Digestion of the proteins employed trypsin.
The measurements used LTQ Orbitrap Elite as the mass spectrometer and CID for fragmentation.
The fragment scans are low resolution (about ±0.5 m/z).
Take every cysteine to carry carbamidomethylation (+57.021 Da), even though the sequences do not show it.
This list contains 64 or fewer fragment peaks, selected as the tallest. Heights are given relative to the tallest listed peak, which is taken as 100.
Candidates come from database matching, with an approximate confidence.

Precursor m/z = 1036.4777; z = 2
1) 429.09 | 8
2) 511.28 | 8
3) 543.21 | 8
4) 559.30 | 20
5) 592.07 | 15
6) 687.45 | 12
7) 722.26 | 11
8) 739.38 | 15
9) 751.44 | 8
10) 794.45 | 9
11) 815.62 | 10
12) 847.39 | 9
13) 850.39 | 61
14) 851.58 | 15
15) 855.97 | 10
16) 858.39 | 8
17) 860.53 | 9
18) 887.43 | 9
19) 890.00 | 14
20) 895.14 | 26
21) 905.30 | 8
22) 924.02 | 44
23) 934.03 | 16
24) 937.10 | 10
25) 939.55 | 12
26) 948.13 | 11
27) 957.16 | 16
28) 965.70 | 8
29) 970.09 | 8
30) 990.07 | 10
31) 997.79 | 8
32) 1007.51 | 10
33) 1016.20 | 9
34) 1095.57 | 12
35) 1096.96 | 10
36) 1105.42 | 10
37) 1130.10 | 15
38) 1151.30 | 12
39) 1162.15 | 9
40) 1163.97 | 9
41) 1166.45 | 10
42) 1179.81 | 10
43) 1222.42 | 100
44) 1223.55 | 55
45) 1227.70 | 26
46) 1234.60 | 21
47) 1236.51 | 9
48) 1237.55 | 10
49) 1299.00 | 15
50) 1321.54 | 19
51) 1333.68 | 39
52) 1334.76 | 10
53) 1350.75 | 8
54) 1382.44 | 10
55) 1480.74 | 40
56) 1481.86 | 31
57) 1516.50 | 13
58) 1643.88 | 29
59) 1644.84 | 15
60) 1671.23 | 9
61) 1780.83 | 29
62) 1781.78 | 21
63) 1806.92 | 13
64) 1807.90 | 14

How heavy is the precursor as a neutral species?
Evaluating 2 × (m/z − 1.00728) gives 2070.941 Da.

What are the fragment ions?
429.09 -> y3 | 592.07 -> y4 | 739.38 -> y5 | 1222.42 -> y10 | 1321.54 -> y11 | 1780.83 -> y15 | 751.44 -> b6 | 850.39 -> b7 | 1105.42 -> b10 | 1234.60 -> b11 | 1333.68 -> b12 | 1480.74 -> b13 | 1643.88 -> b14 | 1806.92 -> b15 | 722.26 -> y5-NH3 | 851.58 -> b7 iso1 | 1223.55 -> y10 iso1 | 1334.76 -> b12 iso1 | 1481.86 -> b13 iso1 | 1644.84 -> b14 iso1 | 1781.78 -> y15 iso1 | 1807.90 -> b15 iso1

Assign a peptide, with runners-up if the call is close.
YKPFSQVPTGEVFYYSC (99%)

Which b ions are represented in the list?
b6, b7, b10, b11, b12, b13, b14 and b15.

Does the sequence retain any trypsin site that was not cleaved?
It has none.

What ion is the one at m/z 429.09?
The annotation at m/z 429.09 is y3, which stands for the last 3 residues (YSC), charge 1+.

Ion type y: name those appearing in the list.
y3, y4, y5, y10, y11 and y15.